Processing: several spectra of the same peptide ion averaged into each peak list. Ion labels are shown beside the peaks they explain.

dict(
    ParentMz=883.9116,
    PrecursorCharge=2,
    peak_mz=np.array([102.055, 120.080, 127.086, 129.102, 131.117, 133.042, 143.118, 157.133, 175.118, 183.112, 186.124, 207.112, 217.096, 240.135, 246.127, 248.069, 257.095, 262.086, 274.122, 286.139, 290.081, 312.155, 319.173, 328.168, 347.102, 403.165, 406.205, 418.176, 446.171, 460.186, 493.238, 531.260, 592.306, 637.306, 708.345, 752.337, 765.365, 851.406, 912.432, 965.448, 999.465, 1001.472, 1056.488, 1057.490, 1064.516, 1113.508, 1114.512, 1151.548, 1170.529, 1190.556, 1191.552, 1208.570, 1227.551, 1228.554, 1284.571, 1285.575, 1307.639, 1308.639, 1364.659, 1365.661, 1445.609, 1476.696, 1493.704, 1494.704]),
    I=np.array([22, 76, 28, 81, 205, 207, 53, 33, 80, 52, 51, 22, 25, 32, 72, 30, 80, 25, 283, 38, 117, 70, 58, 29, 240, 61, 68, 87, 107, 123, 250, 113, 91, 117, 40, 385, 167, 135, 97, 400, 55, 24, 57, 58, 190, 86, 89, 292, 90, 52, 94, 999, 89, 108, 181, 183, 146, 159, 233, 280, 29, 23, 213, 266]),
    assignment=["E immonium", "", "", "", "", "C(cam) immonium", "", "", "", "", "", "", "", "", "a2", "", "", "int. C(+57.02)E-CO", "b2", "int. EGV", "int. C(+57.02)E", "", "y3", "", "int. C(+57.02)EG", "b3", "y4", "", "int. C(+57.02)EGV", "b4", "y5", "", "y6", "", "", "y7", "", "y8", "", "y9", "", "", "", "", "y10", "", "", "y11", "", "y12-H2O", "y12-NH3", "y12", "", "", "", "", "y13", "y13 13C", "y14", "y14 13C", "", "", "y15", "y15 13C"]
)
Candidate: LC(+57.02)EGVGSVNVC(+57.02)VSSSRG
Conf.: firm
Modifications: carbamidomethylation on C2 and carbamidomethylation on C11

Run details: Biological source: Homo sapiens. Precursor fragmentation: HCD.